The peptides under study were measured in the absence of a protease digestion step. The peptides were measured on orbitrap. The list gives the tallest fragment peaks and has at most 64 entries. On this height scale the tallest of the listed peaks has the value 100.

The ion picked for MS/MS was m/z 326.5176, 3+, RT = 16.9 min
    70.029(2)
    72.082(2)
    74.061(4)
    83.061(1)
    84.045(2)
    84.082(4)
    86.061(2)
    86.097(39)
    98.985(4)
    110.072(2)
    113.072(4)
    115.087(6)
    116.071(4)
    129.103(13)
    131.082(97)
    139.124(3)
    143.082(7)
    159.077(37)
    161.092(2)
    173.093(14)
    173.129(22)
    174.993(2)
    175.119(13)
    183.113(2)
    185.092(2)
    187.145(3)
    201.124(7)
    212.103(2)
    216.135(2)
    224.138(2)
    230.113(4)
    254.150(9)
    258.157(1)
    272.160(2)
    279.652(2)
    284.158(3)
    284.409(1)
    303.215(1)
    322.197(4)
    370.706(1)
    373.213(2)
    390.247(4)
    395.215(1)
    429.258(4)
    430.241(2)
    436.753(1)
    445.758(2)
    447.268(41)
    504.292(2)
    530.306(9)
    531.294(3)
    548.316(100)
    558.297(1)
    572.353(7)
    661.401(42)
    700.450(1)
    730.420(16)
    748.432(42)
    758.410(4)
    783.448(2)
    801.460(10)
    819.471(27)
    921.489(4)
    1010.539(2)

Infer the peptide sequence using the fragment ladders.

The neutral mass of the precursor (m/z 326.5176, 3+) is 976.531 Da.

y ladder from the C-terminus, baseline water + proton = 19.018:
y1 175.119: +156.101 = R
y2 303.215: +128.096 = K
y3 390.247: +87.032 = S
y4 447.268: +57.021 = G
y5 548.316: +101.048 = T
y6 661.401: +113.085 = L/I
y7 748.432: +87.031 = S
y8 819.471: +71.039 = A
Remainder from the last y ion to MH+: 158.07 = a gap (could be A + S, or G + T, in either order)

From the N-terminus, the b series, with one proton (1.007) as its origin:
b2 159.077: +158.070 = a gap (could be A + S, or G + T, in either order)
b3 230.113: +71.036 = A

Partial sequence: [158.070]ASLTGSKR. L is written for L/I.

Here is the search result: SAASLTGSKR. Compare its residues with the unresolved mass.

SA accounts for the 158.070 gap (calc. 158.069).
Total: 976.530 Da calculated, 976.531 Da from the precursor.

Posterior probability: 99%
Peak labels:
  74.06 immonium T
  84.08 immonium K-NH3
  86.10 immonium L/I
  115.09 int. AA-CO
  131.08 a2
  143.08 int. AA
  159.08 b2
  173.13 int. SL-CO
  175.12 y1
  183.11 int. SL-H2O
  201.12 int. SL
  212.10 b3-H2O
  216.14 int. SK
  224.14 y4++
  230.11 b3
  254.15 int. ASL-H2O
  272.16 int. ASL
  303.22 y2
  322.20 y6-H2O++
  390.25 y3
  429.26 y4-H2O
  430.24 y4-NH3
  436.75 y9-H2O++
  445.76 y9++
  447.27 y4
  530.31 y5-H2O
  531.29 y5-NH3
  548.32 y5
  661.40 y6
  730.42 y7-H2O
  748.43 y7
  801.46 y8-H2O
  819.47 y8